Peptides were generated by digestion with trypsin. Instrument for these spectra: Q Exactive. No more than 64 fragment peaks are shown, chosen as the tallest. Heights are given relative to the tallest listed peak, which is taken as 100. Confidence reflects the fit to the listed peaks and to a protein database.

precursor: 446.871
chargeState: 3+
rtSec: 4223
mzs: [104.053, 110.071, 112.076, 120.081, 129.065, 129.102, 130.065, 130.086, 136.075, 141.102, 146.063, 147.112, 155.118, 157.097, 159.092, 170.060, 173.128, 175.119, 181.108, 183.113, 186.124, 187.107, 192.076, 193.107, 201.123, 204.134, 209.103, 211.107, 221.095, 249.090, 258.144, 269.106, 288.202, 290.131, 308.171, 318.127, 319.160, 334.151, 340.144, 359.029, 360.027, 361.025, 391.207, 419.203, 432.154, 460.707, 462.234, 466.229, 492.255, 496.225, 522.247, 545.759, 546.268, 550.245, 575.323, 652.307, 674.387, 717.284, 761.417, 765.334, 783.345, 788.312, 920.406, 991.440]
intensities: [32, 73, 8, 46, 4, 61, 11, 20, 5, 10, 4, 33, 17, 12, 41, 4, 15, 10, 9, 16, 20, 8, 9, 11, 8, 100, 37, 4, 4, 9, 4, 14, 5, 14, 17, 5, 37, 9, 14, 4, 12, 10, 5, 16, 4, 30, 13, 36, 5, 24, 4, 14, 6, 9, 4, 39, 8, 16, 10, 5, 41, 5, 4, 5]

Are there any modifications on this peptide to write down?
Yes: oxidation on M1.

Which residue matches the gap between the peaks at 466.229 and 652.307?
The residue mass of tryptophan (W) is 186.079, which matches the gap of 186.078.

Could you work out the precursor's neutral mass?
1337.591 Da, calculated as (m/z − 1.00728) × 3.

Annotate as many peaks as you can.
147.112,y1
204.134,y2
319.160,y3
466.229,y4
652.307,y5
783.345,y6
920.406,y7
460.707,y7²⁺
991.440,y8
496.225,y8²⁺
545.759,y9²⁺
249.090,b2
129.102,y1-H2O
130.086,y1-NH3
186.124,y2-H2O
187.107,y2-NH3
765.334,y6-H2O
492.255,b5-CH4SO
221.095,a2
173.128,int. TV-CO
181.108,int. AH-CO
183.113,int. TV-H2O
201.123,int. TV
209.103,int. AH
269.106,int. HM
290.131,int. MW-CO
308.171,int. VAH
318.127,int. MW
340.144,int. AHM
104.053,imm(M)
110.071,imm(H)
120.081,imm(F)
159.092,imm(W)

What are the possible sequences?
M[+15.9949]TVAHMWFDGK [99%]

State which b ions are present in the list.
b2.

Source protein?
Sodium/potassium-transporting ATPase subunit alpha (MEDL_63208, A0A8S3V086), residues 396 to 406 (other genes whose proteins hold it: 1).